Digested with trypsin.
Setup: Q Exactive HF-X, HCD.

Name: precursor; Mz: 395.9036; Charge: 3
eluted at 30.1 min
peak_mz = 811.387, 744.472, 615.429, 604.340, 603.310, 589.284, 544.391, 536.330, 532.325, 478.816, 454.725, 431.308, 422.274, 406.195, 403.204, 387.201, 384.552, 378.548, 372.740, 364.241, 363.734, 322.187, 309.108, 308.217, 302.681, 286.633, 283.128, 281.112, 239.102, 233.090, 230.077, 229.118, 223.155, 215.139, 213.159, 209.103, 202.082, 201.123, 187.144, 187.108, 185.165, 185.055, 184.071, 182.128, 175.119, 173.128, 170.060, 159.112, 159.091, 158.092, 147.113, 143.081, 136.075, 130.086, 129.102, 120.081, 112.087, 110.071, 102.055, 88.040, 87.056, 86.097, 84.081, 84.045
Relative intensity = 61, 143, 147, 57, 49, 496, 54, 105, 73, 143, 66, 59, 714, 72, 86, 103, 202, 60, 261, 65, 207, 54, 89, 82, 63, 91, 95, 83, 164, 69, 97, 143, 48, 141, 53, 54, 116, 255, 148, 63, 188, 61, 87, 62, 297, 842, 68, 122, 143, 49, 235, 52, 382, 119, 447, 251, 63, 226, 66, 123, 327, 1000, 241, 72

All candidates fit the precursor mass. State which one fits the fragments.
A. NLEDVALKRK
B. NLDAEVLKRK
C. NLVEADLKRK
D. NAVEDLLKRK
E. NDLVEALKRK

Candidate E, NDLVEALKRK. Count of matched b and y ions: 6 for A, 5 for B, 4 for C, 4 for D and 11 for E.

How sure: 99%
What each peak is:
| m/z | ion |
|---|---|
| 84.045 | imm. E-H2O |
| 84.081 | imm. K-NH3 |
| 86.097 | imm. L/I |
| 87.056 | a1 |
| 88.040 | imm. D |
| 102.055 | imm. E |
| 112.087 | imm. R-NH3 |
| 129.102 | y1-H2O |
| 130.086 | y1-NH3 |
| 147.113 | y1 |
| 202.082 | a2 |
| 230.077 | b2 |
| 308.217 | y5²⁺ |
| 363.734 | y6-H2O²⁺ |
| 372.740 | y6²⁺ |
| 422.274 | y7²⁺ |
| 431.308 | y3 |
| 478.816 | y8²⁺ |
| 536.330 | y9²⁺ |
| 544.391 | y4 |
| 615.429 | y5 |
| 744.472 | y6 |